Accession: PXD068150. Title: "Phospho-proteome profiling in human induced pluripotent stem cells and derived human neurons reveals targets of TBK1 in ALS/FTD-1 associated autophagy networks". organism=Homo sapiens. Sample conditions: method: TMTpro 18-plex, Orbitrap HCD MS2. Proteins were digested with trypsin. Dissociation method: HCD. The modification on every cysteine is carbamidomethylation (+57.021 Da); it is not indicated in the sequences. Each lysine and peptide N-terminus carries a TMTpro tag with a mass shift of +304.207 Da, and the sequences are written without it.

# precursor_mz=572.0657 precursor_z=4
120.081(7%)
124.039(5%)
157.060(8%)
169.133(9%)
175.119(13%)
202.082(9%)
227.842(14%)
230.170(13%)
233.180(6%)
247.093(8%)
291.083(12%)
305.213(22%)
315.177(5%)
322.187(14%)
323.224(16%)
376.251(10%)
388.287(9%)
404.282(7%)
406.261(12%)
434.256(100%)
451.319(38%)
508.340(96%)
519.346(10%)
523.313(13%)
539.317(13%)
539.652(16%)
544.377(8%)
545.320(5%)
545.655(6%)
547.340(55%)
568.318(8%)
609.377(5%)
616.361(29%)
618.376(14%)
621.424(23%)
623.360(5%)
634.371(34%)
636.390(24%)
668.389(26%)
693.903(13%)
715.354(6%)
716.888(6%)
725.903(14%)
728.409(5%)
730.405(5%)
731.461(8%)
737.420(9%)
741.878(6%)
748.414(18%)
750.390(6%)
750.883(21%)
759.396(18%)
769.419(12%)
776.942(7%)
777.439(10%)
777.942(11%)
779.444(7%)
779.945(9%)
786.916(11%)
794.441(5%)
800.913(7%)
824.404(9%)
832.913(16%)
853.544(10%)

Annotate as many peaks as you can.
451.319: y(1) +K | 508.340: y(2) +G | 621.424: y(3) +L | 668.389: y(10) 2+ | 725.903: y(11) 2+ +D | 769.419: y(12) 2+ +S | 434.256: b(1) +E | 547.340: b(2) +I | 634.371: b(3) +S | 748.414: b(4) +N | 759.396: b(12) 2+ | 832.913: b(13) 2+ +M[+15.9949] | 636.390: y(10)-CH4SO 2+ | 693.903: y(11)-CH4SO 2+ | 737.420: y(12)-CH4SO 2+ | 616.361: b(3)-H2O | 730.405: b(4)-H2O | 750.390: b(12)-H2O 2+ | 750.883: b(12)-NH3 2+ | 824.404: b(13)-NH3 2+ | 406.261: a(1) | 519.346: a(2) | 202.082: int SN | 315.177: int GTR | 305.213: tag ion

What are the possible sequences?
- EISNSDGTRPVGM[+15.9949]LGK (confidence 0.99)

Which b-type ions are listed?
b1, b2, b3, b4, b12 and b13.

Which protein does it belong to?
Pre-mRNA-splicing factor RBM22 (RBM22, Q9NW64), residues 124 to 139.

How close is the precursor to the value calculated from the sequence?
Expected m/z 572.0658; deviation -0.2 ppm.

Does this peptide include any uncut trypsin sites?
No.